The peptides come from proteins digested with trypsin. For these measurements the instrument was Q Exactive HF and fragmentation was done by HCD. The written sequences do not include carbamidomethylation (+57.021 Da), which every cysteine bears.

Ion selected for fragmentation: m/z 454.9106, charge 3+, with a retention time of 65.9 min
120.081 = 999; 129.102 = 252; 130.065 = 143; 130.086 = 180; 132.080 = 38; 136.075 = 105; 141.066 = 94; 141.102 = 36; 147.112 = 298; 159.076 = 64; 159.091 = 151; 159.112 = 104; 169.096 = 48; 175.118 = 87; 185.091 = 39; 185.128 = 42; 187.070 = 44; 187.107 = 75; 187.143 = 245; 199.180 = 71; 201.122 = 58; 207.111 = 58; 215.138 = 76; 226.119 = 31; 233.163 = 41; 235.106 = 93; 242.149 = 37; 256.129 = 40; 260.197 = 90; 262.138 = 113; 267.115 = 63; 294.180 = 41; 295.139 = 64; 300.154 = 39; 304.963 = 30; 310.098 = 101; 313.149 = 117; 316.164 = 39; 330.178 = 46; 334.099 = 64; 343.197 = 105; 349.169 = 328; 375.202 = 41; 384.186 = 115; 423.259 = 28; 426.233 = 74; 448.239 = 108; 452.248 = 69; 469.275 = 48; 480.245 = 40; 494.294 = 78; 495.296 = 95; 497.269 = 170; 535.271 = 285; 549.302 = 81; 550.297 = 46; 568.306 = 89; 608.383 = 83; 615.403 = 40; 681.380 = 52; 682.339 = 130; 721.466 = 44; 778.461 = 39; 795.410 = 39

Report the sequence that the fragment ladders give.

Precursor: m/z 454.9106; charge: 3+; neutral mass: 1361.710 Da.

The y series is read from the C-terminus and starts from water plus a proton (19.018):
y1 147.112: +128.094 = K
y2 262.138: +115.026 = D
y3 349.169: +87.031 = S
y4 448.239: +99.070 = V
y5 535.271: +87.032 = S
y6 682.339: +147.068 = F
y7 795.410: +113.071 = L/I
What remains between the final y ion and the whole peptide (MH+)? 567.31 = residues left unassigned

In the b series, reading runs from the N-terminus and begins at a proton (1.007):
b2 169.096: +168.089 = a gap (could be A + P, in either order)
b3 256.129: +87.033 = S
b4 384.186: +128.057 = Q
b5 497.269: +113.083 = L/I
b6 568.306: +71.037 = A
b7 681.380: +113.074 = L/I

From these steps alone: [gap 168.089]SQLALFSVSDK. Any L could be I.

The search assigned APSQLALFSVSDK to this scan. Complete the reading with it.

168.089 Da is AP, whose residues add up to 168.090.
Total: 1361.719 Da calculated, 1361.710 Da from the precursor.

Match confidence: 99%
Ions assigned: Imm-F 120.081, y1-H2O 129.102, y1-NH3 130.086, a2 141.102, y1 147.112, internal-SV-CO 159.112, b2 169.096, internal-PS 185.091, internal-LA 185.128, internal-SV 187.107, internal-FS-CO 207.111, internal-FS 235.106, internal-QL 242.149, b3 256.129, y2 262.138, internal-PSQ-H2O 295.139, internal-PSQ 313.149, y3 349.169, b4 384.186, internal-PSQL 426.233, y4 448.239, a5 469.275, b5-NH3 480.245, b5 497.269, y5 535.271, b6-H2O 550.297, b6 568.306, b7 681.380, y6 682.339, y7 795.410